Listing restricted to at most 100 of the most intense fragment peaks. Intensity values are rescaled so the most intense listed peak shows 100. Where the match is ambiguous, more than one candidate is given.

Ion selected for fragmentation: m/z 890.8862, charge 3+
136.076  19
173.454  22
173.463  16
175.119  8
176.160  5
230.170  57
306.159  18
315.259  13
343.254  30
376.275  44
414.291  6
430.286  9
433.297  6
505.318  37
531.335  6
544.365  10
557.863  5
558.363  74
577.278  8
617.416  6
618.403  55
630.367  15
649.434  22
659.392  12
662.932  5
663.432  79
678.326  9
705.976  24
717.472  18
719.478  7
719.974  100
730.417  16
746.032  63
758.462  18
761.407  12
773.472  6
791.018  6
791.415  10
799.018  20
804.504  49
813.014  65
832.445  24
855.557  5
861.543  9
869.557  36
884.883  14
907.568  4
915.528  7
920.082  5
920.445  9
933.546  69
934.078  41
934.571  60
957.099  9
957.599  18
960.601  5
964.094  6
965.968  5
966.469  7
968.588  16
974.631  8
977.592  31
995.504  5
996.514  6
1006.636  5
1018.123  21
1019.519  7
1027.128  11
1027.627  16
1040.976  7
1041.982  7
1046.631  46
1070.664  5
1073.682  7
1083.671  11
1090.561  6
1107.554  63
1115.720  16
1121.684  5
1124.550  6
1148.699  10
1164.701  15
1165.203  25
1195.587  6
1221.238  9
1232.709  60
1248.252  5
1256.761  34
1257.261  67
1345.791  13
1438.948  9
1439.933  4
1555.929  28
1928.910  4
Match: (tmt)-LSTQVK(tmt)PLIWIESVIEK(tmt) (confidence 99%)
Chemical formula: C117[13C]12H215N24[15N]3O32
Theoretical neutral mass: 2669.6340 Da
Explained intensity: 61%
Bond coverage: 15 of 16
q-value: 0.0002
From protein: AP-1 complex subunit mu-2 (AP1M2, Q9Y6Q5)
Ion assignments:
| m/z | ion |
|---|---|
| 719.974 | b9^2 |
| 663.432 | b8^2 |
| 558.363 | b6^2 |
| 933.546 | y6 |
| 813.014 | b10^2 |
| 1232.709 | y8 |
| 230.170 | cleaved tag |
| 618.403 | y3 |
| 804.504 | y5 |
| 1046.631 | y7 |
| 376.275 | y1 |
| 934.078 | b12^2 |
| 505.318 | y2 |
| 869.557 | b11^2 |
| 977.592 | b13^2 |
| 343.254 | b1 |
| 1555.929 | y11 |
| 1165.203 | y16^2+i |
| 1018.123 | b14-H2O^2 |
| 957.599 | y12^2+i |
| 717.472 | y4 |
| 758.462 | b5 |
| 1115.720 | b6 |
| 1027.627 | b14^2+i |
| 968.588 | b13-H2O^2 |
| 1164.701 | y16^2 |
| 884.883 | p-H2O^3 |
| 1345.791 | y9 |
| 315.259 | a1 |
| 659.392 | b4 |
| 1083.671 | b15^2 |
| 1027.128 | b14^2 |
| 957.099 | y12^2 |
| 1438.948 | b9 |
| 430.286 | b2 |
| 915.528 | y6-H2O |
| 531.335 | b3 |
| 1070.664 | y14^2 |
| 1006.636 | y13^2 |

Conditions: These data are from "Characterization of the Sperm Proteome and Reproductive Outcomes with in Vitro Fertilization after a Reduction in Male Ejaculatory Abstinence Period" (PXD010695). Species: Homo sapiens. The sample: material: sperm from semen; clinical group: normal. Digestion enzyme: trypsin. Instrument and fragmentation method: Orbitrap Fusion, HCD.